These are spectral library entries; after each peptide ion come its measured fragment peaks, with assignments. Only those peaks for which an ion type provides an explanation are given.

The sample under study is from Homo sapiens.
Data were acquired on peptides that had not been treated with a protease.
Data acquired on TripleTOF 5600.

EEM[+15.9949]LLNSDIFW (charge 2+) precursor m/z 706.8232
86.10=32[imm(L/I)] 120.08=79[imm(F)] 159.09=13[imm(W)]
205.10=100[y1] 241.08=7[b2-H2O] 317.11=12[internal-NSD]
352.16=45[y2] 388.12=74[b3-H2O] 406.13=33[b3]
430.20=6[internal-LNSD] 501.20=25[b4-H2O] 519.21=11[b4]
604.30=6[a5] 614.29=14[b5-H2O] 632.29=11[b5]
746.34=4[b6] 833.36=5[b7] 930.40=5[b8-H2O]
948.40=5[b8] 1033.49=3[a9] 1044.46=3[b9-NH3]
1061.48=4[b9] 1208.55=4[b10]
Estimated confidence: 99%